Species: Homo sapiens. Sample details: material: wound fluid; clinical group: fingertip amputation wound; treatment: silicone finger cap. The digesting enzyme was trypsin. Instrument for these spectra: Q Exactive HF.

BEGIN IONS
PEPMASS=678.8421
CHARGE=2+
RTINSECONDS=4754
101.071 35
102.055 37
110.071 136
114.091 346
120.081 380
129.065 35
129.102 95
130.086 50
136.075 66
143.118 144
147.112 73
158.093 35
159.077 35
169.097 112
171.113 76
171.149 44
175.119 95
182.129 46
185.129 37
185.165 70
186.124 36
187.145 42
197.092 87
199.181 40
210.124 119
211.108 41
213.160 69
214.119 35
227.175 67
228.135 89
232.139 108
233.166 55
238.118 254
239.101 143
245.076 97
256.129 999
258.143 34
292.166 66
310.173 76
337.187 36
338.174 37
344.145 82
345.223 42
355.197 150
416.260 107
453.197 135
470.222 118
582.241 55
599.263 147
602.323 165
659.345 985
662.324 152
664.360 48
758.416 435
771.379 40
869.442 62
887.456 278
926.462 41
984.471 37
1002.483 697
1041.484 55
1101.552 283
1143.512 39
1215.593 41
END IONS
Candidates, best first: {"(ac)-VNVDEVGGEALGR": "moderate"}
Observed mass: 1355.670 Da
Ion assignments: {"y1": 175.12, "y2": 232.14, "y3": 345.22, "y4": 416.26, "y6": 602.32, "y7": 659.35, "y8": 758.42, "y9": 887.46, "y10": 1002.48, "y11": 1101.55, "y12": 1215.59, "b2": 256.13, "b3": 355.20, "b4": 470.22, "b5": 599.26, "y1-NH3": 158.09, "y9-H2O": 869.44, "y10-H2O": 984.47, "b2-H2O": 238.12, "b2-NH3": 239.10, "b3-H2O": 337.19, "b3-NH3": 338.17, "b4-NH3": 453.20, "b5-NH3": 582.24, "a1": 114.09, "a2": 228.14, "internal LG-CO": 143.12, "internal LG": 171.11, "internal AL": 185.13, "internal NV-CO": 186.12, "internal NV": 214.12, "internal DE": 245.08, "internal VDE": 344.15, "E immonium": 102.06}